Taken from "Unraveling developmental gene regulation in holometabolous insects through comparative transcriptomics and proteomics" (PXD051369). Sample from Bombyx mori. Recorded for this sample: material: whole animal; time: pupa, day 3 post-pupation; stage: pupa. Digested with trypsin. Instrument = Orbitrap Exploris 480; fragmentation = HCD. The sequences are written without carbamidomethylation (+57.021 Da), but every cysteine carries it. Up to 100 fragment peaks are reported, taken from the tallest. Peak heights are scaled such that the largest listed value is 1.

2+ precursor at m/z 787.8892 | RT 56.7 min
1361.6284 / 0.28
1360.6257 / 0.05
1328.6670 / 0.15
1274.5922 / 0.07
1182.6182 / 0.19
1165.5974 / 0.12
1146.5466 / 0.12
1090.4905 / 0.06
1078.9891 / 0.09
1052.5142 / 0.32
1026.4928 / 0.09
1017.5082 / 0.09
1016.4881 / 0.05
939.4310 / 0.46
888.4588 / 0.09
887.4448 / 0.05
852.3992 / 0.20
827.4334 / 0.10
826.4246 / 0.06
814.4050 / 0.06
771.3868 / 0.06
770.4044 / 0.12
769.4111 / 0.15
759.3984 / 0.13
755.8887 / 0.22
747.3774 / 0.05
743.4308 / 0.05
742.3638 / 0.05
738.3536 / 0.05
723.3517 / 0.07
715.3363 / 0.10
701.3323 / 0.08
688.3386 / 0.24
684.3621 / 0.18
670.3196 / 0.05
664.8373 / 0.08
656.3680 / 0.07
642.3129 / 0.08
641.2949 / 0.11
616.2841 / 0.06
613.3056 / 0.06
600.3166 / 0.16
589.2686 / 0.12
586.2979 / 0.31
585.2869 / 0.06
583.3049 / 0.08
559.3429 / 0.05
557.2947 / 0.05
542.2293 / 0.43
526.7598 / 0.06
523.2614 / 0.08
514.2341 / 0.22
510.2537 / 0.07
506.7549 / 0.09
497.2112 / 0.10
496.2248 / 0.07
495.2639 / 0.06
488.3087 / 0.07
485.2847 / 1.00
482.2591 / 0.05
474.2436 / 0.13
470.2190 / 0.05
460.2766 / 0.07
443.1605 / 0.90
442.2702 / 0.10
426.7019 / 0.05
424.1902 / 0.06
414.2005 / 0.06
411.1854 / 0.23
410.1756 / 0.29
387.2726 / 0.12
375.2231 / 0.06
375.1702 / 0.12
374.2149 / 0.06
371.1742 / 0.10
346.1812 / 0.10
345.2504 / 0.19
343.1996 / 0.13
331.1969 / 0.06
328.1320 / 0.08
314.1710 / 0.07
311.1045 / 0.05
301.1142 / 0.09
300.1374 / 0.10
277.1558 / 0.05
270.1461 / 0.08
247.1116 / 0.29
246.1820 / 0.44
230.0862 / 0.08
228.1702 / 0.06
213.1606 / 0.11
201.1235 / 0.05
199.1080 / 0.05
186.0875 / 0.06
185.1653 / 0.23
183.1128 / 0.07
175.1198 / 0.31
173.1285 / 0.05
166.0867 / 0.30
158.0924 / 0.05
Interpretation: VM[+15.9949]YLLSHDDPNVR, very strong
PTMs: oxidation on M2 | Chemical formula: C68H107N19O22S | Calculated mass: 1573.7559 Da | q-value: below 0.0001 | Protein match: ATPase V1 complex subunit H C-terminal domain-containing protein (733031, A0A8R2M4V1) | Measured neutral mass: 1573.764 Da
Annotated peaks:
mz,ion
175.1198,y1
485.2847,y4
600.3166,y5
715.3363,y6
852.3992,y7
426.7019,y7++
939.4310,y8
470.2190,y8++
1052.5142,y9
526.7598,y9++
1165.5974,y10
583.3049,y10++
1328.6670,y11
664.8373,y11++
738.3536,y12++
247.1116,b2
410.1756,b3
523.2614,b4
1090.4905,b9
158.0924,y1-NH3
183.1128,b2-CH4SO
1026.4928,b9-CH4SO
495.2639,a4
755.8887,precursor-CH4SO++
424.1902,int M[+15.9949]YL